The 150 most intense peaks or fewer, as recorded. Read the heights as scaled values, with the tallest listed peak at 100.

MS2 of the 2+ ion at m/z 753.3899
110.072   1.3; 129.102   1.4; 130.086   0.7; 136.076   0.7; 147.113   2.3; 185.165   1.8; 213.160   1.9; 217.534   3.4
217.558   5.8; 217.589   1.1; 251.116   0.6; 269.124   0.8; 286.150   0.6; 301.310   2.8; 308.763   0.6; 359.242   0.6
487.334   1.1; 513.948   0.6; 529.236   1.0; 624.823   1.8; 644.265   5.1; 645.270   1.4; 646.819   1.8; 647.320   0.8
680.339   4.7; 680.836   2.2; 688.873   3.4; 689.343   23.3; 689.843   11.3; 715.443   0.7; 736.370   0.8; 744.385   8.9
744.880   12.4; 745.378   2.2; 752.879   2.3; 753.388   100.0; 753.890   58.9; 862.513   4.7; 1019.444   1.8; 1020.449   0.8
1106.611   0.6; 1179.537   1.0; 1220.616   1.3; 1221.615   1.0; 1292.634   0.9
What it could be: {"ERNEDFVEIARK": "99%"}
Modified residues: none | Precursor error: +1.2 ppm | Bonds covered: 7 of 11 | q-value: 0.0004 | From protein: Synaptojanin-1 (Synj1, Q8CHC4) | Species: Mus musculus | Measured neutral mass: 1504.765 Da | Order not fixed by the main ion series: N3-E4, V7-E8, I9-R11
Identified fragments: 147.11 = y_1 | 487.33 = y_4 | 715.44 = y_6 | 862.51 = y_7 | 1220.62 = y_10 | 688.87 = y_11²⁺ | 286.15 = b_2 | 529.24 = b_4 | 644.27 = b_5 | 1019.44 = b_8 | 680.34 = b_11²⁺ | 129.10 = y_1-H2O | 130.09 = y_1-NH3 | 269.12 = b_2-NH3 | 744.39 = precursor-H2O²⁺ | 744.88 = precursor-NH3²⁺ | 753.39 = precursor²⁺ | 645.27 = b_5 iso1 | 680.84 = b_11²⁺ iso1 | 745.38 = precursor-NH3²⁺ iso1 | 753.89 = precursor²⁺ iso1 | 1020.45 = b_8 iso1 | 1221.62 = y_10 iso1

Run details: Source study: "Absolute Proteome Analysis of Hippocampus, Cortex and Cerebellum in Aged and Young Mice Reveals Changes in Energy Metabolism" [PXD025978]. This one is from Mus musculus. Sample details: strain: C57BL/10J; extract: SDS lysate, MED FASP LysC and trypsin digest. The digestion used trypsin. Run on Q Exactive HF, fragmented with HCD.